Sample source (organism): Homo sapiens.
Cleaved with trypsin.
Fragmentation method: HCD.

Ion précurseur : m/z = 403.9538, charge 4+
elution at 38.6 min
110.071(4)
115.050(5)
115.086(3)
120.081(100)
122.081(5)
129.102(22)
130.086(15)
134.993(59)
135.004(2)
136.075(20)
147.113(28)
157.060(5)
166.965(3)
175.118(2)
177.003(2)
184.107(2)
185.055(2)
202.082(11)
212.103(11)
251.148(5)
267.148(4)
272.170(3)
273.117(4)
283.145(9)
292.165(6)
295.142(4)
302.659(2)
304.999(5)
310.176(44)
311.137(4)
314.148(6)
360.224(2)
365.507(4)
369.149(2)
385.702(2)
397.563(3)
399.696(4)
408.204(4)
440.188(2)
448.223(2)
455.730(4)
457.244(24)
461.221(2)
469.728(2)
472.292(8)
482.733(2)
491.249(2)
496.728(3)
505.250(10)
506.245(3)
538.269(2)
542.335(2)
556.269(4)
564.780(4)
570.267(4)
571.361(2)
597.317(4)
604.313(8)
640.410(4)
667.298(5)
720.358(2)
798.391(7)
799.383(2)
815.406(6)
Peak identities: y1 (147.113) | y2 (310.176) | y3 (457.244) | y4 (604.313) | y4²⁺ (302.659) | y6 (815.406) | y6²⁺ (408.204) | y9²⁺ (597.317) | b2 (202.082) | b3 (273.117) | b7 (798.391) | b7²⁺ (399.696) | b8²⁺ (448.223) | b9²⁺ (505.250) | y1-H2O (129.102) | y1-NH3 (130.086) | y2-H2O (292.165) | b2-NH3 (185.055) | b6-H2O (667.298) | b9-NH3²⁺ (496.728) | b10-NH3²⁺ (570.267) | precursor³⁺ (538.269) | internal-PN-CO (184.107) | internal-PN (212.103) | internal-HL (251.148) | internal-FF-CO (267.148) | internal-FY-CO (283.145) | internal-FF (295.142) | internal-FY (311.137) | imm(H) (110.071) | imm(F) (120.081) | imm(Y) (136.075)
Suggested sequence: SNAM[+15.9949]KHLPNFFYK
Certainty: 0.99
Mods: oxidation on M4; Elemental formula: C75H109N19O19S; Theoretical neutral mass: 1611.7868 Da; Precursor error: -0.4 ppm; Cleavages seen: 9 of 12; Protein: tRNA (guanine-N(7)-)-methyltransferase (METTL1, Q9UBP6); Position in protein: 139-151; Stretches of unproven order: S1-N2, K5-L7